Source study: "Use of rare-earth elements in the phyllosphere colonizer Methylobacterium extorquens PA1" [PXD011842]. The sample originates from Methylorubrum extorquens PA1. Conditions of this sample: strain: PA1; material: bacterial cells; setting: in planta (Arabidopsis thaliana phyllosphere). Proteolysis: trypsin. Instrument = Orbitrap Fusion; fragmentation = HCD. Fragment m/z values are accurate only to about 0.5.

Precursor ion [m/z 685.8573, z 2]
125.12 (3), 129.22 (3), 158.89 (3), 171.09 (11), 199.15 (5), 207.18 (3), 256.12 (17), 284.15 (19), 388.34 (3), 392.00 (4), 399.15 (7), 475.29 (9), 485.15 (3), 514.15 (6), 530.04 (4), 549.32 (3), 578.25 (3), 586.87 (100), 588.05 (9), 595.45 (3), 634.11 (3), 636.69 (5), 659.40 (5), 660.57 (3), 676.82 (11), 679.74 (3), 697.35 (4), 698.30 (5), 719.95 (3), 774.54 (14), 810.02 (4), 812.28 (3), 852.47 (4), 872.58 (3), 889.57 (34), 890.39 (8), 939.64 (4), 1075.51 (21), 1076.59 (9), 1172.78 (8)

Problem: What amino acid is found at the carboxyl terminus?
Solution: Arginine [R].

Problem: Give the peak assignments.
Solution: 388.34: y3, 475.29: y4, 659.40: y6, 774.54: y7, 889.57: y8, 1075.51: y9, 1172.78: y10, 586.87: y10++, 199.15: b2, 256.12: y2-H2O, 171.09: a2, 676.82: precursor-H2O++, 660.57: y6 isotope, 890.39: y8 isotope, 1076.59: y9 isotope

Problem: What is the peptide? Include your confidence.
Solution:
  VVPWDDALSNVR - 0.99

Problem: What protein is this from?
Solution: 6-phosphogluconolactonase (pgl, A0AAX3WF88), residues 77 to 88.

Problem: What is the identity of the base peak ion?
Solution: m/z 586.87 is due to y10++, that is, the last 10 residues (PWDDALSNVR), charge 2+.

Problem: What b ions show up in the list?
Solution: b2.